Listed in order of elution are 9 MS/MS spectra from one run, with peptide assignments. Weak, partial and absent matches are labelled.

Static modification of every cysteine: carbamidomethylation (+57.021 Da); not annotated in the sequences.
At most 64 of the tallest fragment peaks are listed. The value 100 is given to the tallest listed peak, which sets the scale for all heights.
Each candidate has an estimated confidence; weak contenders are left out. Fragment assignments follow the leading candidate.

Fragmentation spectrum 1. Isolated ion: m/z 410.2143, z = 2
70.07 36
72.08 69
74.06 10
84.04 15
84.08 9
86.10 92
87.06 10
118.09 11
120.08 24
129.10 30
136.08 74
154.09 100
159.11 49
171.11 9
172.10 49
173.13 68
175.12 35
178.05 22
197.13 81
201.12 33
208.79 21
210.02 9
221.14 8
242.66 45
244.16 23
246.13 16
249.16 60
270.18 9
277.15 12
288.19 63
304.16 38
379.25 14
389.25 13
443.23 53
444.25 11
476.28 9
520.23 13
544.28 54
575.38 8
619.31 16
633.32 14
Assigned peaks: 72.08 imm(V) | 74.06 imm(T) | 84.04 imm(E-H2O) | 86.10 imm(L/I) | 173.13 a2 | 175.12 y1 | 201.12 b2 | 304.16 y2 | 520.23 y4 | 619.31 y5
Peptide: SLVTDER
Confidence: highly likely
Runners-up: none close
Mods: none
Calculated monoisotopic mass: 818.4134 Da
Organism: Amycolatopsis mediterranei
Observed mass: 818.414 Da

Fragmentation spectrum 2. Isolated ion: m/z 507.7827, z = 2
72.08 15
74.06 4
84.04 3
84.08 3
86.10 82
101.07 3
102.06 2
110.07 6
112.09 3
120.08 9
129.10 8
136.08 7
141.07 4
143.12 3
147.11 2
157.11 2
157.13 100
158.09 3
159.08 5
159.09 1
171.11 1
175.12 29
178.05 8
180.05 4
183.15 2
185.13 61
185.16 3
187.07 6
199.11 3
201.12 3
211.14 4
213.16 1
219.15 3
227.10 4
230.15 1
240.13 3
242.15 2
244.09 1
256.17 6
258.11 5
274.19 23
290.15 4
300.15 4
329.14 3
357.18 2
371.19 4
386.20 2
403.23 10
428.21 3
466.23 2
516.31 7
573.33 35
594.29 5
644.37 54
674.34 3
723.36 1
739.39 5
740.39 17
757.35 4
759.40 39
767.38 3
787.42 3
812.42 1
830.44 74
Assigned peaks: 86.10 imm(L/I) | 112.09 imm(R-NH3) | 143.12 internal GL-CO | 157.11 y1-H2O | 157.13 a2 | 158.09 y1-NH3 | 159.08 internal AD-CO | 171.11 internal GL | 175.12 y1 | 185.13 b2 | 187.07 internal AD | 242.15 internal AGL | 244.09 internal DAG | 256.17 b3 | 258.11 internal ADA | 290.15 y2 | 300.15 internal LAD | 357.18 internal DAGL | 371.19 b4 | 386.20 y3-NH3 | 403.23 y3 | 516.31 y4 | 573.33 y5 | 644.37 y6 | 759.40 y7 | 812.42 y8-H2O | 830.44 y8
Peptide: ALADAGLIDR
Confidence: almost certain
Runners-up: none close
Mods: none
Calculated monoisotopic mass: 1013.5506 Da
Organism: Amycolatopsis mediterranei
Observed mass: 1013.551 Da

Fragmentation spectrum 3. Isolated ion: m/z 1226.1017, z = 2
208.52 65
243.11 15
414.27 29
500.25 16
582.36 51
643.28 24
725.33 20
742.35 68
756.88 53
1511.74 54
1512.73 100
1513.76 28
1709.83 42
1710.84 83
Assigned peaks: 243.11 internal NQ | 414.27 y4 | 500.25 b4 | 582.36 y6 | 725.33 b6-NH3 | 742.35 b6 | 1511.74 y15 | 1709.83 y17 | 1710.84 y17 13C
Peptide: VVDWNQPTPPGGEEPEHPAPAVK
Confidence: about even
Runners-up: none close
Observed mass: 2450.189 Da

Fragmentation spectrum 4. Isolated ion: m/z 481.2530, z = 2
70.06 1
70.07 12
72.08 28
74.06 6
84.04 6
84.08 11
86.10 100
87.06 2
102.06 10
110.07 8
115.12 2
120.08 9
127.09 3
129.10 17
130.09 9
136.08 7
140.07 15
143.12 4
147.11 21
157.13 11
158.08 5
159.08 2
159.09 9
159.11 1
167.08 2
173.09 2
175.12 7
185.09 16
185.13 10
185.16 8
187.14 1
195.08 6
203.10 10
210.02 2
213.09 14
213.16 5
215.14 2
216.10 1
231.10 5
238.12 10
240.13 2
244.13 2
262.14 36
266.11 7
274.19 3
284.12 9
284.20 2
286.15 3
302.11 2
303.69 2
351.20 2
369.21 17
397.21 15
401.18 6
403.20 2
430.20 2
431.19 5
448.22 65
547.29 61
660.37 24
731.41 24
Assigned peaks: 72.08 imm(V) | 74.06 imm(T) | 84.04 imm(E-H2O) | 84.08 imm(K-NH3) | 86.10 imm(L/I) | 102.06 a1 | 129.10 y1-H2O | 130.09 y1-NH3 | 147.11 y1 | 157.13 internal AL-CO | 159.09 imm(W) | 173.09 internal TA | 185.13 internal AL | 185.16 internal LV-CO | 203.10 a2 | 213.09 b2-H2O | 213.16 internal LV | 231.10 b2 | 244.13 y2-H2O | 262.14 y2 | 284.12 b3-H2O | 284.20 internal ALV | 286.15 internal VW | 397.21 b4-H2O | 401.18 internal VWD | 430.20 y3-H2O | 431.19 y3-NH3 | 448.22 y3 | 547.29 y4 | 660.37 y5 | 731.41 y6
Peptide: ETALVWDK
Confidence: almost certain
Runners-up: none close
Mods: none
Calculated monoisotopic mass: 960.4916 Da
Organism: Amycolatopsis mediterranei
Observed mass: 960.491 Da

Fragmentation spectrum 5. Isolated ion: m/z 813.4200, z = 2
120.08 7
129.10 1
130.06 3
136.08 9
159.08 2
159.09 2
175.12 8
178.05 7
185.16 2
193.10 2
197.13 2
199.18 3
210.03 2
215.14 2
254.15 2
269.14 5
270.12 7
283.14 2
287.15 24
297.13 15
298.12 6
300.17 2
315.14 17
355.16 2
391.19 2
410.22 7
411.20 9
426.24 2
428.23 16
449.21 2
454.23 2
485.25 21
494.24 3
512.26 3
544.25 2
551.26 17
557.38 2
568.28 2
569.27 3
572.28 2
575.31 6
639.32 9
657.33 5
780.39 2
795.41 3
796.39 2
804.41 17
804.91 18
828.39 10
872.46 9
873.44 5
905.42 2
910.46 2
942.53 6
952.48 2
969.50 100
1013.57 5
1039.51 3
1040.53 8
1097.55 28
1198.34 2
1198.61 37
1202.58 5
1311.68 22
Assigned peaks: 159.08 internal TG | 159.09 imm(W) | 175.12 y1 | 197.13 internal LT-H2O | 215.14 internal LT | 287.15 a2 | 297.13 b2-H2O | 298.12 b2-NH3 | 315.14 b2 | 391.19 y3 | 410.22 b3-H2O | 411.20 b3-NH3 | 428.23 b3 | 485.25 y9++ | 568.28 b5-H2O | 569.27 b5-NH3 | 575.31 y5 | 639.32 b6-H2O | 657.33 b6 | 804.41 precursor-H2O++ | 804.91 precursor-NH3++ | 952.48 y9-NH3 | 969.50 y9 | 1040.53 y10 | 1097.55 y11 | 1198.61 y12 | 1311.68 y13
Peptide: QWLTGAPPAEALSER
Confidence: almost certain
Runners-up: none close
Mods: none
Calculated monoisotopic mass: 1624.8209 Da
Organism: Amycolatopsis mediterranei
Observed mass: 1624.825 Da

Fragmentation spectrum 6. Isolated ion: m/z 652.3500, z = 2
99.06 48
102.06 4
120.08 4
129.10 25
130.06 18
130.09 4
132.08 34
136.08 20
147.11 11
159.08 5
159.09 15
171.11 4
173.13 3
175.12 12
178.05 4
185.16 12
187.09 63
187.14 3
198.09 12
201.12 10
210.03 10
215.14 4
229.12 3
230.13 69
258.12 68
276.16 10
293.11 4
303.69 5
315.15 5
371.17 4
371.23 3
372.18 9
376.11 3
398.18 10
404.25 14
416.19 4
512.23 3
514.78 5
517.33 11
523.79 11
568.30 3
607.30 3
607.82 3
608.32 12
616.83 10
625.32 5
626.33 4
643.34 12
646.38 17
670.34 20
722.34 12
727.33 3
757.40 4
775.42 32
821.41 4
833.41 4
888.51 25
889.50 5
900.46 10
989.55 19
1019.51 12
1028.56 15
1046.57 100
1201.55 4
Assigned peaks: 102.06 imm(E) | 129.10 y1-H2O | 130.09 y1-NH3 | 147.11 y1 | 159.08 internal GT | 159.09 imm(W) | 187.14 internal TI-CO | 215.14 internal TI | 230.13 a2 | 258.12 b2 | 276.16 y2 | 315.15 b3 | 371.23 internal ELK | 372.18 internal IEE | 398.18 b4-H2O | 404.25 y3 | 416.19 b4 | 514.78 b9++ | 517.33 y4 | 523.79 y9++ | 607.82 y10-H2O++ | 608.32 y10-NH3++ | 616.83 y10++ | 643.34 precursor-H2O++ | 646.38 y5 | 757.40 y6-H2O | 775.42 y6 | 888.51 y7 | 989.55 y8 | 1046.57 y9
Peptide: AWGTIEELKEK
Confidence: almost certain
Runners-up: none close
Mods: none
Calculated monoisotopic mass: 1302.6820 Da
Organism: Amycolatopsis mediterranei
Observed mass: 1302.685 Da

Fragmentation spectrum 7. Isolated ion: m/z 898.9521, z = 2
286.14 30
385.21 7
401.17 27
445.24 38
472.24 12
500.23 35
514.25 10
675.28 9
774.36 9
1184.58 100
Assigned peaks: 286.14 b3 | 385.21 internal GIDV | 401.17 internal DGID | 445.24 y5 | 514.25 b5 | 774.36 y8 | 1184.58 y12
Peptide: IDGIDVPDVVVDDPSGGK
Confidence: highly likely
Runners-up: none close
Mods: none
Calculated monoisotopic mass: 1795.8840 Da
Organism: Amycolatopsis mediterranei
Observed mass: 1795.890 Da

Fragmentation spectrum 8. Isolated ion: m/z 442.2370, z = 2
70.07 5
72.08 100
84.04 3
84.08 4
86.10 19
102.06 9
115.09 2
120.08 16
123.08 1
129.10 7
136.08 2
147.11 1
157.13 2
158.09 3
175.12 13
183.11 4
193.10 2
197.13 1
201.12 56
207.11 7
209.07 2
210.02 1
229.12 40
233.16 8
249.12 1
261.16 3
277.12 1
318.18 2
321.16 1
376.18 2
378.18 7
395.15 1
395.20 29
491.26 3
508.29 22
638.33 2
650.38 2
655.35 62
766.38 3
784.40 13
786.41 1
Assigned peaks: 72.08 imm(V) | 84.04 imm(E-H2O) | 86.10 imm(L/I) | 102.06 imm(E) | 120.08 imm(F) | 136.08 imm(Y) | 158.09 y1-NH3 | 175.12 y1 | 201.12 a2 | 229.12 b2 | 233.16 internal FL-CO | 249.12 internal EF-CO | 261.16 internal FL | 277.12 internal EF | 318.18 internal FLG | 321.16 y2-NH3 | 376.18 b3 | 378.18 y3-NH3 | 395.20 y3 | 491.26 y4-NH3 | 508.29 y4 | 638.33 y5-NH3 | 655.35 y5 | 766.38 y6-H2O | 784.40 y6
Peptide: VEFLGYR
Confidence: almost certain
Runners-up: none close
Mods: none
Calculated monoisotopic mass: 882.4600 Da
Organism: Amycolatopsis mediterranei
Observed mass: 882.459 Da

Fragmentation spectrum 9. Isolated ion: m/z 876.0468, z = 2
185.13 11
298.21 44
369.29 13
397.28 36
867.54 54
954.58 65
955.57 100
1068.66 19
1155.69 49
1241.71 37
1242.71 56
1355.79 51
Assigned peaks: 185.13 b2 | 298.21 b3 | 369.29 a4 | 397.28 b4 | 867.54 y9 | 954.58 y10 | 1241.71 y13 | 1242.71 y13 13C
Peptide: LALVLSSISPAVGGVLVR
Confidence: highly likely
Runners-up: none close
Mods: none
Calculated monoisotopic mass: 1750.0717 Da
Organism: Amycolatopsis mediterranei
Observed mass: 1750.079 Da

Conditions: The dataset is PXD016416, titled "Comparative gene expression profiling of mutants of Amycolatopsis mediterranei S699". This sample is of Amycolatopsis mediterranei S699 origin. Proteome profiling compares wild type Amycolatopsis mediterranei S699 with the mutant DCO#34, which produces 24-desmethylrifamycin B, at 42 h and 96 h of growth to study how rifamycin and its analog are made. A strain that does not produce the analog serves as negative control. Conditions of this sample: material: cells. Digestion: trypsin. Instrument: Q Exactive.